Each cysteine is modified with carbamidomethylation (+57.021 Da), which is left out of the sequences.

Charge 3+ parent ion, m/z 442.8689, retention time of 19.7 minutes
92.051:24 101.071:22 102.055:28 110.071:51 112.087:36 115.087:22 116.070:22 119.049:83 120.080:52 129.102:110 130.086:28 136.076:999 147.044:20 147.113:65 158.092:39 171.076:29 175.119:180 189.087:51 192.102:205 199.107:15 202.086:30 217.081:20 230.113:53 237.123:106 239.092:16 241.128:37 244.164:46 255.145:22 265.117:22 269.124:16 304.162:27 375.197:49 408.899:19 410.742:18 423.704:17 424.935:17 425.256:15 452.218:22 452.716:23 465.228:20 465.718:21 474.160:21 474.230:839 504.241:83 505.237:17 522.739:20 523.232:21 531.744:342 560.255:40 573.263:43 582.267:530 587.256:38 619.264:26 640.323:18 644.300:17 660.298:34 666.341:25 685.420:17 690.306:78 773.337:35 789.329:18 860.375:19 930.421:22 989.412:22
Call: YTDTRADEAER [99%]
Modifications: none; Formula: C53H83N17O23; Precursor error: +0.1 ppm; Matched intensity: 72%; Backbone bonds with an ion: 10 of 10; Measured neutral mass: 1325.585 Da; Order taken from the database: none
Fragment annotation:
  175.119 y1
  304.162 y2
  375.197 y3
  504.241 y4
  619.264 y5
  690.306 y6
  423.704 y7²⁺
  474.230 y8²⁺
  531.744 y9²⁺
  582.267 y10²⁺
  265.117 b2
  158.092 y1-NH3
  930.421 y8-NH3
  465.228 y8-H2O²⁺
  465.718 y8-NH3²⁺
  522.739 y9-H2O²⁺
  523.232 y9-NH3²⁺
  573.263 y10-H2O²⁺
  237.123 a2
  189.087 internal TD-CO
  217.081 internal TD
  102.055 imm(E)
  112.087 imm(R-NH3)
  136.076 imm(Y)

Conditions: Recorded for this sample: organism: bacterioplankton community (unclassified bacteria); material: seawater, 0.2-3 µm filter fraction (free-living bacteria); setting: coastal North Sea, 1 m depth, spring phytoplankton bloom; time: sampling day 7; time of day: 9 pm (late); fraction: gel slice 19. Digest: trypsin. Setup: Q Exactive, HCD.